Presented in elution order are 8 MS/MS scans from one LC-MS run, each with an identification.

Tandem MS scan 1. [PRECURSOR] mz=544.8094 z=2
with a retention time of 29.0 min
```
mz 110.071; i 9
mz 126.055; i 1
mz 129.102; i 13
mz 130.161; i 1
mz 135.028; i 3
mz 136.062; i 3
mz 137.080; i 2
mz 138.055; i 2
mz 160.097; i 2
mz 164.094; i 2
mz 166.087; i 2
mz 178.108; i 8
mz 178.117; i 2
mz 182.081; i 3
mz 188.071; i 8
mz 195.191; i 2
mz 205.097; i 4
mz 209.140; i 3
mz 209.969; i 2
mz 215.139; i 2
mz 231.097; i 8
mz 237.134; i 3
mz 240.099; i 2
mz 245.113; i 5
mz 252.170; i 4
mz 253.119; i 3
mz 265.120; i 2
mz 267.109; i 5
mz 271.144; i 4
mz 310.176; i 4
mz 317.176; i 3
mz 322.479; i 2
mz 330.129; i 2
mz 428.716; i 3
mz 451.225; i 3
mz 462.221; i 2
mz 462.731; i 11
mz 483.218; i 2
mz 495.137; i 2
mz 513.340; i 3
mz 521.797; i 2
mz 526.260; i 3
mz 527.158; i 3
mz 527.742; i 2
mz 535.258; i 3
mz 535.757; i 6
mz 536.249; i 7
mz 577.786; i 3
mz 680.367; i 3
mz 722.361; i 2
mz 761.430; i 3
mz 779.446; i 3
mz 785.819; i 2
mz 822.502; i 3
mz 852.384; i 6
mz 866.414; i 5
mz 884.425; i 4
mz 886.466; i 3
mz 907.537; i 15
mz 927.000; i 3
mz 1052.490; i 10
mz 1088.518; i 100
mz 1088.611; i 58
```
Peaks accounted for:
110.071 imm(H)
182.081 y1
267.109 b2
310.176 y2
451.225 b4
680.367 b6
761.430 b7-18
779.446 b7
822.502 y7
907.537 b8
1088.611 parent
Peptide call: HEAITKVKY
Confidence: 90%

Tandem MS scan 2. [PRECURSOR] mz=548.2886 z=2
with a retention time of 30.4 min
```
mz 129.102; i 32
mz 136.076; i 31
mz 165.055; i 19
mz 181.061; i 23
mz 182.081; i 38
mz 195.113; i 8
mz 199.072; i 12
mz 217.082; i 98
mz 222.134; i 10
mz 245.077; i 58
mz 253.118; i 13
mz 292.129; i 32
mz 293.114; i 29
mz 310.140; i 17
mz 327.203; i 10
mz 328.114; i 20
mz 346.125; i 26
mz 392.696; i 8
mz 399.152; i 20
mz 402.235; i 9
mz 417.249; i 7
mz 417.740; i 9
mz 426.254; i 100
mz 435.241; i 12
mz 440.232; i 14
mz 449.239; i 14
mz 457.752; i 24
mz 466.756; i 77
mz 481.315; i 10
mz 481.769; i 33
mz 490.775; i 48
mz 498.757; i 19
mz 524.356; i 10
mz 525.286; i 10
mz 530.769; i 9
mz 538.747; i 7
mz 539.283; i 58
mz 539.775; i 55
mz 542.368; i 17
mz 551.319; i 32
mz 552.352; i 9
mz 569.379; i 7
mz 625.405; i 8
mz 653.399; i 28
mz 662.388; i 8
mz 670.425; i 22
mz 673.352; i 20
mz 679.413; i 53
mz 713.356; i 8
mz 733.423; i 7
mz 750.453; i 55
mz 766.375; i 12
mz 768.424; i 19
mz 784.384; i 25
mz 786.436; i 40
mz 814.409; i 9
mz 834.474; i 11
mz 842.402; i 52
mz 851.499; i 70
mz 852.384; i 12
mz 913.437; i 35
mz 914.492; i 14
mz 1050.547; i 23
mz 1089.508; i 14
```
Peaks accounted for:
136.076 imm(Y)
182.081 y1
217.082 a2
245.077 b2
292.129 y2-18
293.114 y2-17
310.140 y2
328.114 b3-18
346.125 b3
399.152 b4-18
417.249 y7-18(2+)
417.740 y7-17(2+)
426.254 y7(2+)
449.239 b8-17(2+)
457.752 b8(2+)
481.769 y8-18(2+)
490.775 y8(2+)
539.283 parent-18(2+)
539.775 parent-17(2+)
551.319 y4
662.388 y5-17
673.352 b6
679.413 y5
733.423 y6-17
750.453 y6
768.424 b7-18
786.436 b7
834.474 y7-17
851.499 y7
914.492 b8
Peptide call: DETAKKIQY
Confidence: 99%

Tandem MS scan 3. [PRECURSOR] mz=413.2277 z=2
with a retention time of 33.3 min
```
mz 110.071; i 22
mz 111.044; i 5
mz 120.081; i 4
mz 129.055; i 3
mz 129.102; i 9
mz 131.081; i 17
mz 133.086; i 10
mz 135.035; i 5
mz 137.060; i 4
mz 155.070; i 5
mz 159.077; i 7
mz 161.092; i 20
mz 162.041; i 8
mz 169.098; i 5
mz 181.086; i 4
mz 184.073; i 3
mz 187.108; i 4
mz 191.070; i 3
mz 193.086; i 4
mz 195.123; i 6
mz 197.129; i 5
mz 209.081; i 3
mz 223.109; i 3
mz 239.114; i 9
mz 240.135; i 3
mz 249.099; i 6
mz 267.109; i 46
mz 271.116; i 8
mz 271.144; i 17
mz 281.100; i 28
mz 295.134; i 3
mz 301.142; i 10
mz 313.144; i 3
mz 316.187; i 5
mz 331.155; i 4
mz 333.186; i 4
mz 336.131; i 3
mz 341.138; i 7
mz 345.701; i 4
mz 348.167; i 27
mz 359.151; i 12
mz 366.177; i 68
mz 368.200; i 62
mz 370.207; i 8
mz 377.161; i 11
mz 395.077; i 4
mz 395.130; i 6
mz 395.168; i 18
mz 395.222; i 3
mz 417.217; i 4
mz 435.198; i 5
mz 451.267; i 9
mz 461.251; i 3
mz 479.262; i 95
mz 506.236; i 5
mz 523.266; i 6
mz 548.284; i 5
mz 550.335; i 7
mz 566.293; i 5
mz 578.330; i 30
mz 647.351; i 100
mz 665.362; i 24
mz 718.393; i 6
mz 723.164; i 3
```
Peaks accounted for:
110.071 imm(H)
131.081 internal-SA-28
159.077 internal-SA
161.092 y2
169.098 internal-VS-18
187.108 internal-VS
239.114 a2
240.135 b4(2+)
249.099 b2-18
267.109 b2
333.186 b6(2+)
348.167 b3-18
366.177 b3
451.267 a4
461.251 b4-18
479.262 b4
550.335 a5
578.330 b5
647.351 b6-18
665.362 b6
718.393 b7-18
Peptide call: HEVIVSAA
Confidence: 98%

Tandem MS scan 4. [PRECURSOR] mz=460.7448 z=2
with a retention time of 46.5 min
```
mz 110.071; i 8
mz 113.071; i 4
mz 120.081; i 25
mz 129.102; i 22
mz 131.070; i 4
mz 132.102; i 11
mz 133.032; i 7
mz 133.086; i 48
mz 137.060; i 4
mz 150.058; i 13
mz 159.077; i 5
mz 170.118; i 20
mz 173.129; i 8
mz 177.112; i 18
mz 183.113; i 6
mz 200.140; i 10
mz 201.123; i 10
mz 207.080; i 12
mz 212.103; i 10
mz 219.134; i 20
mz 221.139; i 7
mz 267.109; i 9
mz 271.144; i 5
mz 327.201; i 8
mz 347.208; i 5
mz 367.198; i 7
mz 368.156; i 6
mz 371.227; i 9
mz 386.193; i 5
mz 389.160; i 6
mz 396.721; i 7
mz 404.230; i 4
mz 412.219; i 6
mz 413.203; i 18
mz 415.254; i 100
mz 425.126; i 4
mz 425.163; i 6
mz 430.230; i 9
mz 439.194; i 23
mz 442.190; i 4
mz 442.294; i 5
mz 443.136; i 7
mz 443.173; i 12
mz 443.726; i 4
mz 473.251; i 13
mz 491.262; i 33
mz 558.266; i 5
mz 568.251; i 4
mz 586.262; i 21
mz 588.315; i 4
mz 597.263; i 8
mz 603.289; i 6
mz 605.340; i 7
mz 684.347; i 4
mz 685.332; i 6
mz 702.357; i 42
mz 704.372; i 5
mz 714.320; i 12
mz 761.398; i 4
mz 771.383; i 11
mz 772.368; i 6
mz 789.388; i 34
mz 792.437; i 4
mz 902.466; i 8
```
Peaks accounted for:
120.081 imm(F)
132.102 y1
183.113 b2-17
200.140 b2
201.123 y2-18
219.134 y2
347.208 b3
386.193 b8-18(2+)
404.230 b4
412.219 y4-18
413.203 y4-17
430.230 y4
473.251 b5-18
491.262 b5
588.315 b6
684.347 b7-18
685.332 b7-17
702.357 b7
761.398 a8
771.383 b8-18
772.368 b8-17
789.388 b8
Peptide call: KAFGSPNSL
Confidence: 99%
Probably co-isolated: HETAFQGM, 2+, precursor 460.70. Ions: y1 150.058, y2 207.080, b2 267.109, b3 368.156, b4 439.194, b5 586.262, b6 714.320

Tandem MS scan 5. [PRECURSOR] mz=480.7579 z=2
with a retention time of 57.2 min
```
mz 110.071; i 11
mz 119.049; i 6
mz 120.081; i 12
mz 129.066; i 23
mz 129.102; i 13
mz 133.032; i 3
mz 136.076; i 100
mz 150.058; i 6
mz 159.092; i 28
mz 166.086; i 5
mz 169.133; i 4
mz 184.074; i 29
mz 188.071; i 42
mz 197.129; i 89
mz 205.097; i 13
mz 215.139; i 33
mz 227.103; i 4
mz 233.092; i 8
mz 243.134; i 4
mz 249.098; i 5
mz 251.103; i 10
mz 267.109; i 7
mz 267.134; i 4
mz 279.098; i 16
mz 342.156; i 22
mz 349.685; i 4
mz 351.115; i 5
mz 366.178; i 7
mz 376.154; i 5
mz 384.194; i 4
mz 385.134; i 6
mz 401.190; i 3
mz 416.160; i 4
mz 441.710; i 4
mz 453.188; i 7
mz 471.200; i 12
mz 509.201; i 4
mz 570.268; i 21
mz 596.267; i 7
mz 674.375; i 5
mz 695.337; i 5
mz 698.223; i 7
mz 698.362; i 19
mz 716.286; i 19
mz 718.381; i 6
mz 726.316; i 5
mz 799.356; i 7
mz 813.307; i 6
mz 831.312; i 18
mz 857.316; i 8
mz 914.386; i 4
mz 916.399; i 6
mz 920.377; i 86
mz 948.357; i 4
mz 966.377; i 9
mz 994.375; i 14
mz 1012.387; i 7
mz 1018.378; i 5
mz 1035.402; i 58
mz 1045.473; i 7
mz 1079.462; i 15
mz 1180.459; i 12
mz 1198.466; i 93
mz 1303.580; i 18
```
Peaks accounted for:
150.058 y1
215.139 a2
243.134 b2
279.098 y2
376.154 y3
718.381 y6
Peptide call: LEKTLPEM
Confidence: 85%
Alternatives: something unlisted 15%

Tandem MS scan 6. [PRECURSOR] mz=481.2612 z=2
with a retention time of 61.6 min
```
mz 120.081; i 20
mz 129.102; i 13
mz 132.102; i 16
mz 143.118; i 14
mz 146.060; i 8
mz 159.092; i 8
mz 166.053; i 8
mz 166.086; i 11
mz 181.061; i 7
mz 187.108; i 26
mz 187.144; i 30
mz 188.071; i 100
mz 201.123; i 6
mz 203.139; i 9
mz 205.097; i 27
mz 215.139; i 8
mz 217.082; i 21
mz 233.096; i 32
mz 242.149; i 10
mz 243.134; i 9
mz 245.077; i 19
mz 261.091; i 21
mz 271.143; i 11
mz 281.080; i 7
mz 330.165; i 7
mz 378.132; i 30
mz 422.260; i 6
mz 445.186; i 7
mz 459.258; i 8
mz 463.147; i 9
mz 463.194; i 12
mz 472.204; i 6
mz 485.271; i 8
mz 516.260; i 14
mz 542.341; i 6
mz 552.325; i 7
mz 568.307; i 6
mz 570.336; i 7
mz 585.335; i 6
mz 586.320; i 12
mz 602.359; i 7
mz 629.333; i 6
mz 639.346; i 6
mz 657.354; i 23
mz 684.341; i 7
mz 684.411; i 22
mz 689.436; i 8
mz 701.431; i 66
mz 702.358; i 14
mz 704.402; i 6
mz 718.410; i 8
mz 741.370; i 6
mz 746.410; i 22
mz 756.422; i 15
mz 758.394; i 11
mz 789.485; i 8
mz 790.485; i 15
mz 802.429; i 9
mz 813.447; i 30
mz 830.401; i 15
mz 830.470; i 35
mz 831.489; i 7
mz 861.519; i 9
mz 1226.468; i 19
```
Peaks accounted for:
132.102 y1
233.096 a2
242.149 y2-18
243.134 y2-17
261.091 b2
330.165 y3-17
516.260 b4
585.335 y5-17
602.359 y5
684.341 b6-18
684.411 y6-17
701.431 y6
702.358 b6
813.447 y7-17
830.470 y7
Peptide call: MEVRVSQL
Confidence: 99%

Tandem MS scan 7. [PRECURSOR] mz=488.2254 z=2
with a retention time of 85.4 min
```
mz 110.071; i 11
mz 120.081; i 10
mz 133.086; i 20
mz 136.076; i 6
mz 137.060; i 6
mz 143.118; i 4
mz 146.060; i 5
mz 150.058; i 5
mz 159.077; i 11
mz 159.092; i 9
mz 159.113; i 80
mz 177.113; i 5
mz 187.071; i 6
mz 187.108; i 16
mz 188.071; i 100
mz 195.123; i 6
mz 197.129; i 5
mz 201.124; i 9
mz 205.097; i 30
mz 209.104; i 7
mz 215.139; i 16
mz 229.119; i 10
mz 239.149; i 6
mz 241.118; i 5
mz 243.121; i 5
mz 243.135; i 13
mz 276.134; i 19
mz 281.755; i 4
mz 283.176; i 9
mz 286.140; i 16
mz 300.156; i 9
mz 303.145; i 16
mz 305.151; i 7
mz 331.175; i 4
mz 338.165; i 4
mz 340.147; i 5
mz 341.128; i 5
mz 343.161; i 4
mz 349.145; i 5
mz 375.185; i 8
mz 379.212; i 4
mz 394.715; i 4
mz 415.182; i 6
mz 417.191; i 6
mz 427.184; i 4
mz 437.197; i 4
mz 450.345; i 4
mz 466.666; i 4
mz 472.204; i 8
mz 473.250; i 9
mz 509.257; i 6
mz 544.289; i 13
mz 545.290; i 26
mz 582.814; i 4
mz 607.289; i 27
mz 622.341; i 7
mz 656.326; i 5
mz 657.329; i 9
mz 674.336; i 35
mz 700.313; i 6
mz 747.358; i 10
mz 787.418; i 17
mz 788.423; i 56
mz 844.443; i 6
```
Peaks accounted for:
159.077 a2
159.092 imm(W)
187.071 b2
205.097 y1
276.134 y2
286.140 b3
343.161 b4
472.204 b5
700.313 b7
Peptide call: DAVGEVEAW
Confidence: 90%

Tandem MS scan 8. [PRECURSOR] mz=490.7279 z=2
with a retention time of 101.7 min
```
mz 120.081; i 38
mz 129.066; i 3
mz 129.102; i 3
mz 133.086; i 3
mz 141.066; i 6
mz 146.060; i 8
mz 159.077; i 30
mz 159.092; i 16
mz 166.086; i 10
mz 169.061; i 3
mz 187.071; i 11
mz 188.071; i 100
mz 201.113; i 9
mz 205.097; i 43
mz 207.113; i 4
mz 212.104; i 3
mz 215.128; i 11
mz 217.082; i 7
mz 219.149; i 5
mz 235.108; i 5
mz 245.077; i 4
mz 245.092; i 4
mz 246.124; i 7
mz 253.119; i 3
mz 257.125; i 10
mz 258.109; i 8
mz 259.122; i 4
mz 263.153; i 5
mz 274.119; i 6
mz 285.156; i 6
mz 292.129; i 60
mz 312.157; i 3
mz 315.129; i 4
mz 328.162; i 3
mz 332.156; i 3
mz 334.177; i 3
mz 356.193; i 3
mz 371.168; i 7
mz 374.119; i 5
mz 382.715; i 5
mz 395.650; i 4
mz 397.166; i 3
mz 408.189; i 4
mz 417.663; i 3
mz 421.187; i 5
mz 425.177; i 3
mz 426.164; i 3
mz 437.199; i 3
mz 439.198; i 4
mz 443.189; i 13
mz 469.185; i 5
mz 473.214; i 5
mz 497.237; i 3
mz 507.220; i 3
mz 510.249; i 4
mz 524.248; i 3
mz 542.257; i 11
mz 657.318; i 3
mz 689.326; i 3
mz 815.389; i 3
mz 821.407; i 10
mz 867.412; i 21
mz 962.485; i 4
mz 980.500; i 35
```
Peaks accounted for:
120.081 imm(F)
129.066 internal-AG
159.077 a2
159.092 imm(W)
169.061 b2-18
187.071 b2
205.097 y1
207.113 internal-FS-28
235.108 internal-FS
257.125 internal-AGQ
258.109 b3
274.119 y2-18
285.156 internal-GQV
292.129 y2
315.129 b4
328.162 internal-AAGQ
334.177 internal-VFS
356.193 internal-AGQV
421.187 y3-18
425.177 b5-18
426.164 b5-17
439.198 y3
443.189 b5
524.248 b6-18
542.257 b6
689.326 b7
Peptide call: DAAGQVFSW
Confidence: 99%

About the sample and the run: The sample was sourced from Homo sapiens. Experimental condition: material: primary tumor tissue (large intestine); clinical group: colorectal adenocarcinoma; extract: HLA class I peptides (W6/32 immunoprecipitation). The experiment did not involve protease digestion of the sample. MS/MS acquired on Orbitrap Ascend.